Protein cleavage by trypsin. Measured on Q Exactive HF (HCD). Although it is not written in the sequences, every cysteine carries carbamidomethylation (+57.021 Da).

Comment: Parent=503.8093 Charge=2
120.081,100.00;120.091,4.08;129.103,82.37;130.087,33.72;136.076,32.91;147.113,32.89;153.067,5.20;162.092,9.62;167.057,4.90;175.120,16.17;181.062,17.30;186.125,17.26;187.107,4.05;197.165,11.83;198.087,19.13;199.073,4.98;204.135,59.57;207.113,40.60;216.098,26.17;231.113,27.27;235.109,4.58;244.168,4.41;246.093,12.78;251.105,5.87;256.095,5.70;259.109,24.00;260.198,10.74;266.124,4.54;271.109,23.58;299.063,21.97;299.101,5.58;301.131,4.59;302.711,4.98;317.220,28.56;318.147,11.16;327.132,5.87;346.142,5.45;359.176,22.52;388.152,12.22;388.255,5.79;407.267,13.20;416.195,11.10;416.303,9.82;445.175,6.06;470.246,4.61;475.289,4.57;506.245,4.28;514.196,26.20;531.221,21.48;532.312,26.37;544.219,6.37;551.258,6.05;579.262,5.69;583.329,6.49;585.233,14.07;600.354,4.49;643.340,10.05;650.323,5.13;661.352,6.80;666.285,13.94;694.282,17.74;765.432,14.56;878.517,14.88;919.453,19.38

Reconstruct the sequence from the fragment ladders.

The precursor at m/z 503.8093, charge 2+, has a neutral mass of 1005.604 Da.

The y ladder begins at 19.018 (water plus a proton) and is read from the C-terminus:
y1 147.113: +128.095 = K
y2 260.198: +113.085 = L/I
y3 407.267: +147.069 = F
y? 765.432: +358.165 = a gap, left open
y? 878.517: +113.085 = L/I
Last y ion to whole peptide (MH+): 128.09 = K

Combined: KL[358.165]FLK. These steps give only the mass of each gap. Mass does not tell L from I, so L stands for either.

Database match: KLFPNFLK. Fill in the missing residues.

FPN weighs 358.164, for the gap of 358.165.
The whole peptide comes to 1005.601 Da, against 1005.604 measured.

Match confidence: 98%
Annotation: 120.081: immonium F, 129.103: y1-H2O, 130.087: y1-NH3, 147.113: y1, 260.198: y2, 359.176: int FPN, 407.267: y3, 506.245: int FPNF, 583.329: b5-NH3, 600.354: b5, 765.432: y6, 878.517: y7